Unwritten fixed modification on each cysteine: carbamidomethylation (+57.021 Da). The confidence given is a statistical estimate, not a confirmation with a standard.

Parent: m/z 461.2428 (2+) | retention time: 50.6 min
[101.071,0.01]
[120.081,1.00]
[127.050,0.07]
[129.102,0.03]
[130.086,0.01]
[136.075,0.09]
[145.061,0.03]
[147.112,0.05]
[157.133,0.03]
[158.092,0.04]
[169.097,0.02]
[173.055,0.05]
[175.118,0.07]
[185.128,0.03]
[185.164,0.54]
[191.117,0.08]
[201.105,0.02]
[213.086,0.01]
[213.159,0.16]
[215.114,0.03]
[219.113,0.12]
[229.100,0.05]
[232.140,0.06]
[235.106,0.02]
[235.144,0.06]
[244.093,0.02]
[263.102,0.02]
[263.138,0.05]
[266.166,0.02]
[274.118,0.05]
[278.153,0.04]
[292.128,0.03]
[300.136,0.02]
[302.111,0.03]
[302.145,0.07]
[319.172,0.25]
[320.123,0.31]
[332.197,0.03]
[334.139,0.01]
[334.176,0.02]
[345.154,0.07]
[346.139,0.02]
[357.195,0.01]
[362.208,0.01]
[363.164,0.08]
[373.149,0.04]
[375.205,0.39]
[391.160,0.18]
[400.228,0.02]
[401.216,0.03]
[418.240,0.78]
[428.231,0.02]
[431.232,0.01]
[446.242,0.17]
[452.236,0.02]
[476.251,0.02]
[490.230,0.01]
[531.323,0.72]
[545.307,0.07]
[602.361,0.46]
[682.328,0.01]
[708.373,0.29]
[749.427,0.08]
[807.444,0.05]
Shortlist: {"GDFAIVSGR": "confident, 99%"}
Elemental formula: C40H64N12O13
Theoretical neutral mass: 920.4716 Da
Backbone bonds with an ion: 7 of 8
Interpreted peaks: 175.118 -> y1; 232.140 -> y2; 319.172 -> y3; 418.240 -> y4; 531.323 -> y5; 266.166 -> y5^2+; 602.361 -> y6; 749.427 -> y7; 173.055 -> b2; 320.123 -> b3; 391.160 -> b4; 158.092 -> y1-NH3; 215.114 -> y2-NH3; 302.145 -> y3-NH3; 400.228 -> y4-H2O; 401.216 -> y4-NH3; 302.111 -> b3-H2O; 373.149 -> b4-H2O; 145.061 -> a2; 292.128 -> a3; 363.164 -> a4; 452.236 -> p-H2O^2+; 157.133 -> int(AI-CO); 185.128 -> int(AI); 185.164 -> int(IV-CO); 191.117 -> int(FA-CO); 213.159 -> int(IV); 219.113 -> int(FA); 235.106 -> int(DF-CO); 263.102 -> int(DF); 332.197 -> int(FAI); 334.139 -> int(DFA); 120.081 -> immonium F

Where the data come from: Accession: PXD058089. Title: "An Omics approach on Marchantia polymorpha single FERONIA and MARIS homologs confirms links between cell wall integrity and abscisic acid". The sample was prepared from Marchantia polymorpha. The sample: run type: fraction series; material: thallus with rhizoids; pooled conditions: Tak-1, Tak-2, Mpfer-1, Mpmri-1; extract: strong cation exchange fractionation; fraction: SCX fraction 5. The digest was prepared with trypsin. How were the spectra acquired? On Q Exactive Plus, using HCD.